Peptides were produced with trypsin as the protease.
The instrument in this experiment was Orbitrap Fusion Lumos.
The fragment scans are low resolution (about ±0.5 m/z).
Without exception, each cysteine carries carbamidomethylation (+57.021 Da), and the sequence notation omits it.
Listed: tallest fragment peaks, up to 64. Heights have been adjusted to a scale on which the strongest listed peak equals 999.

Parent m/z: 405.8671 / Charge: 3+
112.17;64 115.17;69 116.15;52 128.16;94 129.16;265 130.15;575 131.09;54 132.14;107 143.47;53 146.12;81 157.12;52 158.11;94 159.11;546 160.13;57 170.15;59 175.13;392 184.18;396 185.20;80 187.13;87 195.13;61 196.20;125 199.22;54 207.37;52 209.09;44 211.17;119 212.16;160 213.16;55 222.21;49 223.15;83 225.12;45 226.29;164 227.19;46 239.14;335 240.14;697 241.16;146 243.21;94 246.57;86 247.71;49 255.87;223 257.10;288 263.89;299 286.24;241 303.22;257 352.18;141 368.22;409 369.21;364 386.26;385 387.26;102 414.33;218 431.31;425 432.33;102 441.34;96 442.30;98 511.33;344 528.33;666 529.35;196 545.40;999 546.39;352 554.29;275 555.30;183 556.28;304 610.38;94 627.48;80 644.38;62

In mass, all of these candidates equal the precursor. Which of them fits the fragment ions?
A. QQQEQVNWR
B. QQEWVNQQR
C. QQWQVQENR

Answer: B (QQEWVNQQR).

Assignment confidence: firm
Labelled peaks: 175.13 y1 | 303.22 y2 | 431.31 y3 | 545.40 y4 | 644.38 y5 | 257.10 b2 | 386.26 b3 | 157.12 y1-18 | 158.11 y1-17 | 286.24 y2-17 | 239.14 b2-18 | 240.14 b2-17 | 368.22 b3-18 | 554.29 b4-18 | 159.11 immonium W | 387.26 b3 iso1 | 432.33 y3 iso1 | 546.39 y4 iso1